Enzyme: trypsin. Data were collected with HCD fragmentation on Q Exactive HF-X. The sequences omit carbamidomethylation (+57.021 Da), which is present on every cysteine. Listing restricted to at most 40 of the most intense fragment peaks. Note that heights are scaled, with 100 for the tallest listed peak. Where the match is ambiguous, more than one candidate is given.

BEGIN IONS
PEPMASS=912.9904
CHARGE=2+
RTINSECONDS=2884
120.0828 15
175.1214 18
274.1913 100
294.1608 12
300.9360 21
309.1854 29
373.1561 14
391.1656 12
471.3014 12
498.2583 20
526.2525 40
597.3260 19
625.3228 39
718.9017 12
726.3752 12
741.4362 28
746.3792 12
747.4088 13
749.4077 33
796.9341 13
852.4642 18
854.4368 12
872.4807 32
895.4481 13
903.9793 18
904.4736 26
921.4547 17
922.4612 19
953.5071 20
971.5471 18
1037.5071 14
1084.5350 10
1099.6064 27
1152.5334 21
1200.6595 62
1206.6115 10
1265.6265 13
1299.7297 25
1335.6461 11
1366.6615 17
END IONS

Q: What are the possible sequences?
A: MTVGHVTQVMGPVVDVR (99%)

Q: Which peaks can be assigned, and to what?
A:
y2	274.1913
y11	1200.6595
b5	526.2525
b6	625.3228
y8	872.4807
y7	741.4362
y10	1099.6064
p-17^2	904.4736
y12	1299.7297
b9	953.5071
a5	498.2583
a6	597.3260
y1	175.1214
p-18^2	903.9793
y9	971.5471
y14^2	747.4088
y13^2	718.9017
internal VGH	294.1608
b8	854.4368
b7	726.3752
b10	1084.5350